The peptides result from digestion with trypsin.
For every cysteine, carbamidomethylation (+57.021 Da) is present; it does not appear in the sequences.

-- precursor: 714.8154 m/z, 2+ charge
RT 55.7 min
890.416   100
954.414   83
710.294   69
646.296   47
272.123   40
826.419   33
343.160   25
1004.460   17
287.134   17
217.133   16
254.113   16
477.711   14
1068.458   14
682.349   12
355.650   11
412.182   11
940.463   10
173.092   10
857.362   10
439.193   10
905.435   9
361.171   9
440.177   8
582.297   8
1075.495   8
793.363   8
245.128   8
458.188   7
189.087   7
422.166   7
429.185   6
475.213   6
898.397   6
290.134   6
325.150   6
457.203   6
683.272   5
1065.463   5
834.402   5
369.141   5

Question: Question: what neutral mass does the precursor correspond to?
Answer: It is 1427.616 Da, since (m/z − 1.00728) × 2 gives that value.

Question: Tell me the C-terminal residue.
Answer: Residue: arginine (R).

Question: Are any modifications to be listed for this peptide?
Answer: Yes, oxidation on M10 and oxidation on M11.

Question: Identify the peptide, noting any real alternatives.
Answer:
#1 STTANPFPSM[Oxidation]M[Oxidation]GR: secure

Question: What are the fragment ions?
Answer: {"y6+": 710.294, "y6++": 355.650, "y7+ +F": 857.362, "y7++": 429.185, "y8+ +P": 954.414, "y8++": 477.711, "y9+ +N": 1068.458, "b2+ +ST": 189.087, "b3+ +T": 290.134, "b4+ +A": 361.171, "b5+ +N": 475.213, "y6-CH4SO+": 646.296, "y7-CH4SO+": 793.363, "y8-CH4SO+": 890.416, "y9-CH4SO+": 1004.460, "y10-CH4SO+": 1075.495, "b3-H2O+": 272.123, "b4-H2O+": 343.160, "b5-H2O+": 457.203, "b5-NH3+": 458.188, "internal TA": 173.092, "internal PF-CO": 217.133, "internal PF": 245.128, "internal TAN": 287.134}

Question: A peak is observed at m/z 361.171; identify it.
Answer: m/z 361.171 corresponds to b4+, i.e. the first 4 residues (STTA), charge 1+.

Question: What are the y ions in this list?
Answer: y6, y7, y8 and y9.